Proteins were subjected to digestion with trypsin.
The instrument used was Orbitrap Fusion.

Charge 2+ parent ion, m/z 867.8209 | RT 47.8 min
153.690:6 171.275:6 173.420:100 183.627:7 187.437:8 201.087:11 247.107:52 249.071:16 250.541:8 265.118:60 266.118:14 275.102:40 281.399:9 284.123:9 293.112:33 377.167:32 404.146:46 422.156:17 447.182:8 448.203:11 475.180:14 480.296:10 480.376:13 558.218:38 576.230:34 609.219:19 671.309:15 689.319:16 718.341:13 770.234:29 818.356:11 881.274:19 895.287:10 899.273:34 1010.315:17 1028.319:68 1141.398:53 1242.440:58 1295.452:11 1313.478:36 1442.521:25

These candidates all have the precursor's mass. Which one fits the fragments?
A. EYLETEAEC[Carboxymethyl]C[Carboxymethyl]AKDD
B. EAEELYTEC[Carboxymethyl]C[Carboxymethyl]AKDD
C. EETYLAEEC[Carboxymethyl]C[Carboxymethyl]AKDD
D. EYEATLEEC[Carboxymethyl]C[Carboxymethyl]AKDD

Choice D (EYEATLEEC[Carboxymethyl]C[Carboxymethyl]AKDD). Counting the matched b and y ions gives 8 for A, 7 for B, 7 for C and 13 for D.

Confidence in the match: very high
Peak labels: 201.087 int. EA, 249.071 y2, 265.118 a2, 275.102 b2-H2O, 293.112 b2, 377.167 y3, 404.146 b3-H2O, 422.156 b3, 448.203 y4, 475.180 b4-H2O, 576.230 b5-H2O, 609.219 y5, 689.319 b6-H2O, 770.234 y6, 818.356 b7-H2O, 881.274 y7-H2O, 899.273 y7, 1010.315 y8-H2O, 1028.319 y8, 1141.398 y9, 1242.440 y10, 1295.452 y11-H2O, 1313.478 y11, 1442.521 y12